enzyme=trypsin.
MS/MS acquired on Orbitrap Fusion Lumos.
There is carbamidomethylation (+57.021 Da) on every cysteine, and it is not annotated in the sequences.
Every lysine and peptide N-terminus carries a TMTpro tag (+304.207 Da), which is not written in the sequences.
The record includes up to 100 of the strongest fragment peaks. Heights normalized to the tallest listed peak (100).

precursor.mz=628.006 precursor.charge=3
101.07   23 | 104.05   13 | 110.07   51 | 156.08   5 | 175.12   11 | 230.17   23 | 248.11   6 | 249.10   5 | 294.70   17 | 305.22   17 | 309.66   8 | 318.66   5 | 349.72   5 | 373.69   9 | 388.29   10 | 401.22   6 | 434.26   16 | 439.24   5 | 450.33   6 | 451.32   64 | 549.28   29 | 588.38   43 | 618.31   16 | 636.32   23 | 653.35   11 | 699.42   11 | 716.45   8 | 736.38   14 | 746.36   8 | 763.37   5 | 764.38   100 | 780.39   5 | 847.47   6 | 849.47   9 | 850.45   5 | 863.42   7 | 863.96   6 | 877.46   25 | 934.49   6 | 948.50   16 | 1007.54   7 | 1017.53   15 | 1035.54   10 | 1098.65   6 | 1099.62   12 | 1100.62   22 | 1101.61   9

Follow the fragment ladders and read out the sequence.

With a charge of 3+, the precursor at m/z 628.006 amounts to 1880.996 Da as a neutral molecule.

Start at 19.018 (water plus a proton) and follow the y series from the C-terminus:
y1 451.32: +432.30 = K(+304.21)
y2 588.38: +137.06 = H
y3 716.45: +128.07 = Q
y4 847.47: +131.02 = M
Difference between MH+ and the last y ion: 1034.53 = an open gap

Stepping through the b ions from the N-terminus, beginning from a proton (1.007):
b1 434.26: +433.25 = E with the terminal +304.21
b2 549.28: +115.02 = D
b3 636.32: +87.04 = S
b4 764.38: +128.06 = Q
b5 877.46: +113.08 = L/I
b6 948.50: +71.04 = A
b7 1035.54: +87.04 = S

The match is the peptide EDSQLASMQHK. Its calculated mass is 1880.991 Da. Note that the steps do not separate L from I.

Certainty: very high, 99%
Labelled peaks: 764.38 [b4], 451.32 [y1], 110.07 [immonium H], 588.38 [y2], 549.28 [b2], 877.46 [b5], 101.07 [immonium Q], 636.32 [b3], 1100.62 [y7-H2O], 294.70 [y2 2+], 305.22 [cleaved tag], 948.50 [b6], 618.31 [b3-H2O], 434.26 [b1], 1017.53 [b7-H2O], 736.38 [a4], 104.05 [immonium M], 699.42 [y3-NH3], 1035.54 [b7], 849.47 [a5], 1101.61 [y7-NH3], 746.36 [b4-H2O], 716.45 [y3], 1007.54 [a7], 847.47 [y4]